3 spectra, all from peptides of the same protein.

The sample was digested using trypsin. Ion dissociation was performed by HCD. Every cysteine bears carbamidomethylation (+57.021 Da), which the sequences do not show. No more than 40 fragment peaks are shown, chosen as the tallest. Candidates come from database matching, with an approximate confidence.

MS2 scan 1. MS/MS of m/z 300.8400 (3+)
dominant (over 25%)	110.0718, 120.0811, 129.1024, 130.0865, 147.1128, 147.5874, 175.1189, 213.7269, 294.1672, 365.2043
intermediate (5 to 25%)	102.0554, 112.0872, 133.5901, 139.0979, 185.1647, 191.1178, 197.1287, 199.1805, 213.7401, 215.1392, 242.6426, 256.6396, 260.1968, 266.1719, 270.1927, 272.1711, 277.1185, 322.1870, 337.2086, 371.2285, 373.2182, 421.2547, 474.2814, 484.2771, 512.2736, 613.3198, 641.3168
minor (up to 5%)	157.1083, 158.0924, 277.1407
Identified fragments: 102.0554 = immonium E, 110.0718 = immonium H, 112.0872 = immonium R-NH3, 120.0811 = immonium F, 129.1024 = y1-H2O, 130.0865 = y1-NH3, 147.1128 = y1, 147.5874 = b2++, 256.6396 = b4++, 260.1968 = y2, 266.1719 = a2, 277.1185 = internal FE, 277.1407 = b2-NH3, 294.1672 = b2, 337.2086 = a3, 365.2043 = b3, 371.2285 = y3-H2O, 484.2771 = a4, 512.2736 = b4, 613.3198 = a5, 641.3168 = b5
Suggested sequence: RHAFELK
Certainty: high, 99%
Lower-ranked matches: none

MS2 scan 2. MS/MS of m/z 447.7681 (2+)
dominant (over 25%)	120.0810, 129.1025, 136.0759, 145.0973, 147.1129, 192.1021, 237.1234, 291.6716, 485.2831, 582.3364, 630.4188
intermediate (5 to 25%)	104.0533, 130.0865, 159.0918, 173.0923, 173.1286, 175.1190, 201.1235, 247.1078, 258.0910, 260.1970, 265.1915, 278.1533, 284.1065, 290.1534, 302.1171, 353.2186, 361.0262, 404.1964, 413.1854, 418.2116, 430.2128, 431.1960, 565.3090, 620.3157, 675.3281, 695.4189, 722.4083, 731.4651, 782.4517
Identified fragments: 129.1025 = y1-H2O, 130.0865 = y1-NH3, 136.0759 = immonium Y, 147.1129 = y1, 237.1234 = a2, 247.1078 = b2-H2O, 260.1970 = y2, 630.4188 = y6, 731.4651 = y7
Suggested sequence: YTAISVIK
Certainty: high, 99%
Lower-ranked matches: none

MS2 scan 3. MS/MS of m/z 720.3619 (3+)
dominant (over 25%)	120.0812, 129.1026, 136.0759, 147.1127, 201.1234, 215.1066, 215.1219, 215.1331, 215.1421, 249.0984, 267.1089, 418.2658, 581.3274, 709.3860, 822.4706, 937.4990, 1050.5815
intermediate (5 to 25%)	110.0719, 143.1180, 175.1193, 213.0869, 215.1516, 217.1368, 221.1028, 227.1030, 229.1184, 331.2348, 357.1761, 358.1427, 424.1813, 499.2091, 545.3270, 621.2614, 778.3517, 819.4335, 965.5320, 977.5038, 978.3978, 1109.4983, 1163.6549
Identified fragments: 110.0719 = immonium H, 129.1026 = y1-H2O, 136.0759 = immonium Y, 147.1127 = y1, 201.1234 = y2-NH3, 213.0869 = internal DP, 227.1030 = internal PE, 229.1184 = internal ID, 249.0984 = b2-H2O, 267.1089 = b2, 331.2348 = y3, 357.1761 = internal DLQ, 358.1427 = internal PEM, 418.2658 = y4, 424.1813 = b7-H2O++, 581.3274 = y5, 621.2614 = b5-H2O, 709.3860 = y6, 822.4706 = y7, 937.4990 = y8, 978.3978 = b8-H2O, 1050.5815 = y9, 1109.4983 = b9
Suggested sequence: EHEKDPEMLIDLQYSLAK
Certainty: high, 99%
Lower-ranked matches: none

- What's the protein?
  Dedicator of cytokinesis protein 11 (DOCK11, Q5JSL3, Homo sapiens).